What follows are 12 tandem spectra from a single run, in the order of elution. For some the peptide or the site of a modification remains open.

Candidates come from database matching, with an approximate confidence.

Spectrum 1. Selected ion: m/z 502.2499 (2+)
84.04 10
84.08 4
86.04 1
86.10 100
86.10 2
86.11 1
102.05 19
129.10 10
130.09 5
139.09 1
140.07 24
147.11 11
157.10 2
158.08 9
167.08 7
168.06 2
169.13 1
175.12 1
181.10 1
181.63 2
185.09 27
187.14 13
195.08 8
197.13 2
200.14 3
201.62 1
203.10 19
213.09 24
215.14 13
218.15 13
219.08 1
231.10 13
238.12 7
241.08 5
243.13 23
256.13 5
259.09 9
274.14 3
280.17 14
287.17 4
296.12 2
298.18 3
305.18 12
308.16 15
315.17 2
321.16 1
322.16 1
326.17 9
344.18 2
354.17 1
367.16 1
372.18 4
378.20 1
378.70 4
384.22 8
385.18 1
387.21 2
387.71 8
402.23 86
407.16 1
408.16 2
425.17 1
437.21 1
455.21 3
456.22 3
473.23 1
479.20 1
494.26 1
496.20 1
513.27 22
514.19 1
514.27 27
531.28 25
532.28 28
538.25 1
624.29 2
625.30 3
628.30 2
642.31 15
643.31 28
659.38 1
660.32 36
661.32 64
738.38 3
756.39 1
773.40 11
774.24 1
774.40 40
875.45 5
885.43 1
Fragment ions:
147.11	y1+
218.15	y2+
305.18	y3+
402.23	y4+
201.62	y4++
531.28	y5+
660.32	y6+
773.40	y7+
387.21	y7++
231.10	b2+
344.18	b3+
473.23	b4+
129.10	y1-H2O+
130.09	y1-NH3+
200.14	y2-H2O+
287.17	y3-H2O+
384.22	y4-H2O+
513.27	y5-H2O+
642.31	y6-H2O+
378.20	y7-H2O++
213.09	b2-H2O+
326.17	b3-H2O+
455.21	b4-H2O+
102.05	a1+
203.10	a2+
157.10	internal PS-CO
167.08	internal PS-H2O
185.09	internal PS
187.14	internal TL-CO
197.13	internal TL-H2O
215.14	internal TL
238.12	internal PSA-H2O
241.08	internal EE-H2O
243.13	internal LE
256.13	internal PSA
259.09	internal EE
354.17	internal LEE-H2O
372.18	internal LEE
84.04	E-H2O immonium
84.08	K-NH3 immonium
86.10	L/I immonium
Call: ETLEEPSAK [secure, 99%]

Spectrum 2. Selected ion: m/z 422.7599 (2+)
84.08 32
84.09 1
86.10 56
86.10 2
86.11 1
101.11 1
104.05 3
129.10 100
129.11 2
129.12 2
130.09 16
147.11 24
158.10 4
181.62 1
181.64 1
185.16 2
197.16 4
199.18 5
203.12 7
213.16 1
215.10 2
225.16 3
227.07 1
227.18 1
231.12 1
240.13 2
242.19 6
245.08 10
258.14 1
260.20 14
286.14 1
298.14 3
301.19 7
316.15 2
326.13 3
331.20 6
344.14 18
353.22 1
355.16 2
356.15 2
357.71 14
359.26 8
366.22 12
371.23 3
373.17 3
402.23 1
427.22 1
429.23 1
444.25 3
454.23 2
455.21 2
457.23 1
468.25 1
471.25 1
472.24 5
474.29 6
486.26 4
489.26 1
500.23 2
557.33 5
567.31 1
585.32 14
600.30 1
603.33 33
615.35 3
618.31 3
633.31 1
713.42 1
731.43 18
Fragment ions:
147.11	y1+
260.20	y2+
474.29	y4+
603.33	y5+
731.43	y6+
366.22	y6++
242.19	b2+
371.23	b3+
585.32	b5+
129.10	y1-H2O+
130.09	y1-NH3+
713.42	y6-H2O+
357.71	y6-NH3++
225.16	b2-NH3+
353.22	b3-H2O+
567.31	b5-H2O+
557.33	a5+
215.10	internal VD
240.13	internal KE-H2O
258.14	internal KE
326.13	internal EVD-H2O
344.14	internal EVD
457.23	internal EVDL
472.24	internal KEVD
84.08	K-NH3 immonium
86.10	L/I immonium
101.11	K immonium
Call: IKEVDLK [uncertain, 40%]; or IKEDVLK [outside chance, 15%]; or KIEDVLK [outside chance, 5%]; or KLEDVLK [outside chance, 5%]; or something unlisted [outside chance, 35%]

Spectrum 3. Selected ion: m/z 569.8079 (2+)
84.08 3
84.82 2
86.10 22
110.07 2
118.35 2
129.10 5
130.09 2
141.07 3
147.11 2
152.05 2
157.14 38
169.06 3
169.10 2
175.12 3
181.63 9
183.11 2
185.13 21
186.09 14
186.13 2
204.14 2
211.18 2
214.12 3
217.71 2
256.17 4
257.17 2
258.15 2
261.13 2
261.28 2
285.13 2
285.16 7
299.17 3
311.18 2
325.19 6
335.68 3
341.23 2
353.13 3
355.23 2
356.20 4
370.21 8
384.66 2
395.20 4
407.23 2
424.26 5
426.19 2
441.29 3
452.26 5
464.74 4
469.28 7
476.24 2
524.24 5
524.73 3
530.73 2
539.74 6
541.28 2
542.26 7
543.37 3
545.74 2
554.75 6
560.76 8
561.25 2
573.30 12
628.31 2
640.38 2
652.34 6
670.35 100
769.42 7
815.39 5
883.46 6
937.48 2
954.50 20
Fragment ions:
147.11	y1+
476.24	y4+
573.30	y5+
670.35	y6+
335.68	y6++
769.42	y7+
883.46	y8+
954.50	y9+
185.13	b2+
256.17	b3+
370.21	b4+
469.28	b5+
129.10	y1-H2O+
130.09	y1-NH3+
258.15	y2-H2O+
652.34	y6-H2O+
937.48	y9-NH3+
452.26	b5-NH3+
157.14	a2+
441.29	a5+
169.10	internal PA
186.09	internal AN
186.13	internal NV-CO
214.12	internal NV
285.16	internal ANV
299.17	internal IAN
311.18	internal NVP
395.20	internal PPAE
524.24	internal PPAEE
84.08	K-NH3 immonium
86.10	L/I immonium
Call: AIANVPPAEEK [secure, 99%]

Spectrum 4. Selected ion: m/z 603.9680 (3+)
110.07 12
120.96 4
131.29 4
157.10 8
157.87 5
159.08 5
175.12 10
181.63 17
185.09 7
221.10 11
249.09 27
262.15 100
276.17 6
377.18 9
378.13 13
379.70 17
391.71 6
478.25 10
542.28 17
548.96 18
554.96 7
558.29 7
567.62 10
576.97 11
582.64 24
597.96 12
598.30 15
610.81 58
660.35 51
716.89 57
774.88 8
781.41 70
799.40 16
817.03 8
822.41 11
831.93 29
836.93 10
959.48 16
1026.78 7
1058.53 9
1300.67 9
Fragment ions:
175.12	y1+
262.15	y2+
377.18	y3+
799.40	y7+
478.25	y8++
542.28	y9++
610.81	y10++
660.35	y11++
716.89	y12++
781.41	y13++
831.93	y14++
249.09	b2+
378.13	b3+
774.88	b13++
185.09	b2-CH4SO+
221.10	a2+
582.64	precursor-CH4SO+++
597.96	precursor-H2O+++
598.30	precursor-NH3+++
110.07	H immonium
Call: M(ox)TEIVHQRPPIDDSR [secure, 99%]

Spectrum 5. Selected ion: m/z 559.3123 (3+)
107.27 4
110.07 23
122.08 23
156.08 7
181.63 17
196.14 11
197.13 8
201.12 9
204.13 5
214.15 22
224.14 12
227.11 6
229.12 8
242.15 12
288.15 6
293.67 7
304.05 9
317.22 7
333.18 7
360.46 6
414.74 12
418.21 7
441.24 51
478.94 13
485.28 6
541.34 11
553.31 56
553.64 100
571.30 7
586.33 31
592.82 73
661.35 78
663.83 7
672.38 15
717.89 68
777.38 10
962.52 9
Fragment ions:
414.74	y7++
592.82	y11++
661.35	y12++
441.24	y12+++
717.89	y13++
478.94	y13+++
242.15	b2+
224.14	b2-H2O+
214.15	a2+
553.31	precursor-H2O+++
553.64	precursor-NH3+++
201.12	internal LD-CO
229.12	internal LD
110.07	H immonium
Call: QIIHGALDRPLETGR [probable, 90%]

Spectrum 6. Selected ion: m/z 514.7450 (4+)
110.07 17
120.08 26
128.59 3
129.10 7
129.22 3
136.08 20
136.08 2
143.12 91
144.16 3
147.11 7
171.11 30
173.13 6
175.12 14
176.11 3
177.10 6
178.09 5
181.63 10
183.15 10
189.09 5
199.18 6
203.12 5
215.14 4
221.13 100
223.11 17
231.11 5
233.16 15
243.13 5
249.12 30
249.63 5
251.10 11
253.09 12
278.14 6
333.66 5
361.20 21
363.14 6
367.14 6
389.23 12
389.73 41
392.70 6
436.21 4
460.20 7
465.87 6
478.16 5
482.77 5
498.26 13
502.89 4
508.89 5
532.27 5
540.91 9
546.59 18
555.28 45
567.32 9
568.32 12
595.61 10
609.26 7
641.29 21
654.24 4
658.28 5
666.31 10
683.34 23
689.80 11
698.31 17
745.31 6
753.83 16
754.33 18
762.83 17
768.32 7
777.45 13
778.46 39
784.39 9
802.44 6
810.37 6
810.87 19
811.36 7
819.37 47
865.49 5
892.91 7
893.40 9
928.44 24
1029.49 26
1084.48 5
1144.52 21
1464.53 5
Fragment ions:
175.12	y1+
361.20	y2+
498.26	y3+
249.63	y3++
555.28	y4+
278.14	y4++
683.34	y5+
784.39	y6+
392.70	y6++
436.21	y7++
928.44	y8+
1029.49	y9+
1144.52	y10+
641.29	y11++
698.31	y12++
465.87	y12+++
762.83	y13++
508.89	y13+++
819.37	y14++
546.59	y14+++
892.91	y15++
595.61	y15+++
171.11	b2+
666.31	y5-NH3+
333.66	y5-NH3++
689.80	y12-NH3++
753.83	y13-H2O++
754.33	y13-NH3++
810.37	y14-H2O++
810.87	y14-NH3++
143.12	a2+
189.09	internal ST
215.14	internal IE-CO
221.13	internal TF-CO
231.11	internal TF-H2O
243.13	internal IE
249.12	internal TF
253.09	internal HD
367.14	internal NHD
110.07	H immonium
120.08	F immonium
Call: AVTFIENHDTGSTQGHWR [secure, 99%]

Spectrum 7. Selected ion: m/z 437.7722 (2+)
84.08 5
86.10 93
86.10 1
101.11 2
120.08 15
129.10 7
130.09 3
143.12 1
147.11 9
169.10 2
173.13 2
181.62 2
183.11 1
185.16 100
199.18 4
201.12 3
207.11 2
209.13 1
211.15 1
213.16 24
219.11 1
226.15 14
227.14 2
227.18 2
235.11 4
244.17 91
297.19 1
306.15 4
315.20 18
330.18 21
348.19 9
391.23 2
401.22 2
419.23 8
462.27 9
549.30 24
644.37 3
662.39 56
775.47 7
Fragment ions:
147.11	y1+
244.17	y2+
315.20	y3+
462.27	y4+
549.30	y5+
662.39	y6+
775.47	y7+
213.16	b2+
129.10	y1-H2O+
130.09	y1-NH3+
226.15	y2-H2O+
227.14	y2-NH3+
297.19	y3-H2O+
644.37	y6-H2O+
185.16	a2+
169.10	internal AP
173.13	internal LS-CO
183.11	internal LS-H2O
199.18	internal IL-CO
201.12	internal LS
207.11	internal SF-CO
219.11	internal FA
227.18	internal IL
235.11	internal SF
306.15	internal SFA
330.18	internal LSF-H2O
348.19	internal LSF
419.23	internal LSFA
84.08	K-NH3 immonium
86.10	L/I immonium
101.11	K immonium
120.08	F immonium
Call: VILSFAPK [secure, 99%]

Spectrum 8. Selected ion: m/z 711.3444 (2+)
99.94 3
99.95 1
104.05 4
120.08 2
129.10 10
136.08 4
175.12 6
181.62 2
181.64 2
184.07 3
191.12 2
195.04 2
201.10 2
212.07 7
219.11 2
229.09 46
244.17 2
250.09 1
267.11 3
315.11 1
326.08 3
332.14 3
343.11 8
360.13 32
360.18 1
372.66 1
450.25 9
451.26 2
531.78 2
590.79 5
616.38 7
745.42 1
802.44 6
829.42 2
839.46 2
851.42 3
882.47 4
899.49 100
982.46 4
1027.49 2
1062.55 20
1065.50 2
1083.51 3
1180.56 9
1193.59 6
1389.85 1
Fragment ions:
175.12	y1+
616.38	y6+
745.42	y7+
802.44	y8+
899.49	y9+
450.25	y9++
1062.55	y10+
531.78	y10++
1193.59	y11+
229.09	b2+
360.13	b3+
882.47	y9-NH3+
212.07	b2-NH3+
343.11	b3-NH3+
201.10	a2+
332.14	a3+
104.05	M immonium
136.08	Y immonium
Call: NNMYPGEGTGLLR [secure, 99%]

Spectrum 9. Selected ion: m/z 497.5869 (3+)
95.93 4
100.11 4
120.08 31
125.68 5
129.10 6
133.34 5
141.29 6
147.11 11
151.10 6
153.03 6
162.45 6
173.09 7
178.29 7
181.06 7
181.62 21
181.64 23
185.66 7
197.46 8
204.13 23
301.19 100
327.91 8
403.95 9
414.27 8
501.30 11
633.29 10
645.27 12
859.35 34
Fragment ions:
147.11	y1+
204.13	y2+
301.19	y3+
151.10	y3++
414.27	y4+
501.30	y5+
129.10	y1-H2O+
645.27	b5-H2O+
859.35	b7-H2O+
120.08	F immonium
Call: EDFDRVDLSLPGK [probable, 90%]

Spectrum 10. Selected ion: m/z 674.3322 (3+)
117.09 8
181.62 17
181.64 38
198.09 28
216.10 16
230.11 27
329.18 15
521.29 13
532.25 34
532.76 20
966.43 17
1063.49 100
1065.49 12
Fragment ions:
521.29	y5+
966.43	y9+
1063.49	y10+
532.25	y10++
216.10	b3+
329.18	b4+
198.09	b3-H2O+
230.11	internal TQ
Call: GSALGMVTQLPSNDETSVSK [probable, 90%]

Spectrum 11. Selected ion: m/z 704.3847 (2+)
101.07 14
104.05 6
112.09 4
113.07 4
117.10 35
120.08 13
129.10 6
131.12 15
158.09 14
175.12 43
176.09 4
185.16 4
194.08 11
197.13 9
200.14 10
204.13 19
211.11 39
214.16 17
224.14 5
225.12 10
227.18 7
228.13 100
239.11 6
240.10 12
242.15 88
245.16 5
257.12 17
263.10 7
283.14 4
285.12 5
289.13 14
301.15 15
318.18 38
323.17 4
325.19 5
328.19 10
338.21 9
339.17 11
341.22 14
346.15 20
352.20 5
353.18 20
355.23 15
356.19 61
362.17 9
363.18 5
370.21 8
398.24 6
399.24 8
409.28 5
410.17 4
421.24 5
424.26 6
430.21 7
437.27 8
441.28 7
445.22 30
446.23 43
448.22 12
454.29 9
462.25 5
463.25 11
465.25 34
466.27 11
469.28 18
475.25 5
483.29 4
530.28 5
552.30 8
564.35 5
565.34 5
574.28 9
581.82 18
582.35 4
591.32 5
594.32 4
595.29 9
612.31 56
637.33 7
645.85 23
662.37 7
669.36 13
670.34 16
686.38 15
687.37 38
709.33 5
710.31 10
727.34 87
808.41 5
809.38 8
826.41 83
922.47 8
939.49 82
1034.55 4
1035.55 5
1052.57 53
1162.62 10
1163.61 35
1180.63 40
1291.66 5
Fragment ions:
204.13	y2+
318.18	y3+
465.25	y4+
612.31	y5+
727.34	y6+
826.41	y7+
939.49	y8+
1052.57	y9+
1180.63	y10+
228.13	b2+
356.19	b3+
469.28	b4+
129.10	y1-H2O+
301.15	y3-NH3+
448.22	y4-NH3+
595.29	y5-NH3+
709.33	y6-H2O+
710.31	y6-NH3+
809.38	y7-NH3+
922.47	y8-NH3+
1035.55	y9-NH3+
1162.62	y10-H2O+
1163.61	y10-NH3+
581.82	y10-H2O++
1291.66	y11-NH3+
645.85	y11-H2O++
211.11	b2-NH3+
339.17	b3-NH3+
564.35	b5-H2O+
565.34	b5-NH3+
200.14	a2+
214.16	internal QL-CO
227.18	internal LL
242.15	internal QL
257.12	internal QQ
263.10	internal DF
328.19	internal LVD
355.23	internal QLL
362.17	internal VDF
370.21	internal QQL
410.17	internal DFF
475.25	internal LVDF
483.29	internal QQLL
101.07	Q immonium
120.08	F immonium
Call: VQQLLVDFFNGK [secure, 99%]

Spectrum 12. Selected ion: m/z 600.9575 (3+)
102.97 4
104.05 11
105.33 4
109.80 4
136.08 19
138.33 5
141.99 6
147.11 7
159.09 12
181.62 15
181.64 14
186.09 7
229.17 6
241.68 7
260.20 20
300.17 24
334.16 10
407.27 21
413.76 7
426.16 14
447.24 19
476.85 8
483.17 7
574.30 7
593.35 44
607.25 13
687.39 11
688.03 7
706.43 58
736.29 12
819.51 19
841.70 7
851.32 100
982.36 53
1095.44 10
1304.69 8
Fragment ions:
147.11	y1+
260.20	y2+
407.27	y3+
593.35	y4+
706.43	y5+
819.51	y6+
607.25	b5+
736.29	b6+
851.32	b7+
426.16	b7++
982.36	b8+
1095.44	b9+
483.17	b8-NH3++
300.17	internal LW
334.16	internal WF
447.24	internal LWF
104.05	M immonium
136.08	Y immonium
159.09	W immonium
Call: YGRDDEDMILWFLK [secure, 99%]

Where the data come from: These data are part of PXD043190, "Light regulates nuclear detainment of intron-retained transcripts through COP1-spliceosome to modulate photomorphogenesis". organism=Arabidopsis thaliana. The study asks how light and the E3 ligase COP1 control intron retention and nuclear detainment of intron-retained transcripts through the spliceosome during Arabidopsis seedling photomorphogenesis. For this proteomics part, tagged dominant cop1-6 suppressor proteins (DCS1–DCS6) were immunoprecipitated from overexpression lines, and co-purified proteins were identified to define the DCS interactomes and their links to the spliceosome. Recorded for this sample: genotype: DCS3 overexpression (HA tag); treatment: immunoprecipitation bait DCS3 (HA tag). The protease used was trypsin. The peptide ions were fragmented by HCD; the mass spectrometer was Orbitrap Fusion.